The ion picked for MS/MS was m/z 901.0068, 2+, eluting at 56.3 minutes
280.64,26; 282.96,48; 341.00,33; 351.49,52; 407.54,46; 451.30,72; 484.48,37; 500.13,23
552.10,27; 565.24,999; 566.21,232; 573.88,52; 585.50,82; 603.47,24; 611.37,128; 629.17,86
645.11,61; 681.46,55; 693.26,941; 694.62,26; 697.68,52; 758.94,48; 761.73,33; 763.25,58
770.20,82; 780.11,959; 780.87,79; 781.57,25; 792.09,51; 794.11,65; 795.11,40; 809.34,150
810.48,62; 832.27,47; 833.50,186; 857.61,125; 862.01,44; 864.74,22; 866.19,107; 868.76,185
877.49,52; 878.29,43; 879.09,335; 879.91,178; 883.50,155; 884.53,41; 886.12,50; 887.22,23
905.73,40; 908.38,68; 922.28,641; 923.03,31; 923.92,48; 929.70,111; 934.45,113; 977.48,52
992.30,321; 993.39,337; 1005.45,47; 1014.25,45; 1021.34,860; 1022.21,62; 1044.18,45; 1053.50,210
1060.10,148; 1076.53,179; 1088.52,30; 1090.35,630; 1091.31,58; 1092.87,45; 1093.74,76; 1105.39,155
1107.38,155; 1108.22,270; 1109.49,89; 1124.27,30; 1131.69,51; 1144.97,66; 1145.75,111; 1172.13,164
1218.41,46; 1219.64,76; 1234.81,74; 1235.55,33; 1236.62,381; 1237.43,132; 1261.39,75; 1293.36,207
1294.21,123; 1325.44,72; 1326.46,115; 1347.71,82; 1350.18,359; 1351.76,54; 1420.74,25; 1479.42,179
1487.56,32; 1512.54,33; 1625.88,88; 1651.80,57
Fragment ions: 565.24 (y5), 693.26 (y6), 780.11 (y7), 879.09 (y8), 992.30 (y9), 1105.39 (y10), 1347.71 (y12), 341.00 (b3), 809.34 (b7), 922.28 (b8), 1021.34 (b9), 1236.62 (b11), 1293.36 (b12), 1479.42 (b14), 1090.35 (b10-H2O), 1218.41 (b11-H2O), 1219.64 (b11-NH3), 566.21 (y5 M+1), 810.48 (b7 M+1), 879.91 (y8 M+1), 1022.21 (b9 M+1), 1091.31 (b10-H2O M+1), 1237.43 (b11 M+1), 1294.21 (b12 M+1)
Top candidate: VLQIIELLVSQGGEM(+15.99)R (0.99)
Chemical formula: C78H137N21O25S; Monoisotopic mass: 1799.9815 Da; Protein match: Glycerol operon regulatory protein (C8U37_12139, A0A2T5ICQ7); Species: Trichococcus patagoniensis; Order not fixed by the main ion series: V1-Q3, I5-E6, G13-E14, M15-R16

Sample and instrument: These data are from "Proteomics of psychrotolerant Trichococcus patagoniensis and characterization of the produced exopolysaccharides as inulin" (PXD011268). The biological material was derived from Trichococcus patagoniensis. Experimental condition: strain: DSM 18806T; material: cells; treatment: growth at 30 °C; extract: French press lysate, in-gel tryptic digest; fraction: gel slice c. The peptides come from proteins digested with trypsin. Note that the data were acquired on LTQ Orbitrap with CID fragmentation. Fragment m/z values are accurate only to about 0.5.